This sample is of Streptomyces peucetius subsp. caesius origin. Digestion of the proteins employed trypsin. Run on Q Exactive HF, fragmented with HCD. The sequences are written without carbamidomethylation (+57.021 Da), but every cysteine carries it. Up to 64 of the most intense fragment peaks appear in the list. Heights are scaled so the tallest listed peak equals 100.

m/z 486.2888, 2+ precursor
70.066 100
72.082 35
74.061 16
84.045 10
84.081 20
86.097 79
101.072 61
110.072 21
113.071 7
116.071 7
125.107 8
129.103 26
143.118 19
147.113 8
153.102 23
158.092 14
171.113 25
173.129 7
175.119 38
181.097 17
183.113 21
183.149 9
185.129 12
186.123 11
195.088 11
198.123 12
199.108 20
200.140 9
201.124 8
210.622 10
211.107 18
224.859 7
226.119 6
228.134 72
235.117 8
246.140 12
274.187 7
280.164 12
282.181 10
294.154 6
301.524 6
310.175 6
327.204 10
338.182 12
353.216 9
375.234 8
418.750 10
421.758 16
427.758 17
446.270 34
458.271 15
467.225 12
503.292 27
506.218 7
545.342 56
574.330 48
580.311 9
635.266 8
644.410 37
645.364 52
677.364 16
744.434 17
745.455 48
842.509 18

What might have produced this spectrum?
LNVAAGTAVR (0.99)

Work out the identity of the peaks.
  175.12 y(1) +R
  274.19 y(2) +V
  446.27 y(4) +TA
  503.29 y(5) +G
  574.33 y(6) +A
  645.36 y(7) +A
  744.43 y(8) +V
  228.13 b(2) +LN
  327.20 b(3) +V
  158.09 y(1)-NH3
  211.11 b(2)-NH3
  310.18 b(3)-NH3
  200.14 a(2)
  72.08 imm(V)
  74.06 imm(T)
  86.10 imm(L/I)